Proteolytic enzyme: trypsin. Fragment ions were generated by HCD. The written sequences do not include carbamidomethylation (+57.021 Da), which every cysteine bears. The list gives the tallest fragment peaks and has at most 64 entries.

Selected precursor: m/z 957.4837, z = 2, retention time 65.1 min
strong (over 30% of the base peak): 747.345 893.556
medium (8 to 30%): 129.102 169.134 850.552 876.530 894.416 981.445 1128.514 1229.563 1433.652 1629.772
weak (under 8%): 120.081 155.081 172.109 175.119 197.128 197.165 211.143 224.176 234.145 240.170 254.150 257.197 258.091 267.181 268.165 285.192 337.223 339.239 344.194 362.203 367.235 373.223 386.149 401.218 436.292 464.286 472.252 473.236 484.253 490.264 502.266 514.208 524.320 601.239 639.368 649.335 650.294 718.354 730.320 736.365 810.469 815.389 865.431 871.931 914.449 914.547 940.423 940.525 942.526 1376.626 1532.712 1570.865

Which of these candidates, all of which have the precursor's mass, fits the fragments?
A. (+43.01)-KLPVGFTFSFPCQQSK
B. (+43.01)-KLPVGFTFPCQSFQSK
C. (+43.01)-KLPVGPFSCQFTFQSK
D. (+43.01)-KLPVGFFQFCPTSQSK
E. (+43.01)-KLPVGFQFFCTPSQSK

Chosen: A ((+43.01)-KLPVGFTFSFPCQQSK). Matched ions (b and y): 17 for A, 13 for B, 10 for C, 11 for D and 11 for E.

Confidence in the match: 99%
Fragment annotation:
234.145,y2
362.203,y3
490.264,y4
650.294,y5
747.345,y6
894.416,y7
981.445,y8
1128.514,y9
1229.563,y10
1376.626,y11
1433.652,y12
1532.712,y13
1629.772,y14
815.389,y14++
871.931,y15++
172.109,b1
285.192,b2
129.102,y1-H2O
344.194,y3-H2O
472.252,y4-H2O
473.236,y4-NH3
730.320,y6-NH3
267.181,b2-H2O
268.165,b2-NH3
464.286,b4-NH3
502.266,b9-NH3++
257.197,a2
169.134,internal PV-CO
197.128,internal PV
211.143,internal LP
254.150,internal PVG
258.091,internal PC
367.235,internal LPVG
386.149,internal PCQ
401.218,internal PVGF
514.208,internal PCQQ
601.239,internal PCQQS
649.335,internal PVGFTF
120.081,imm. F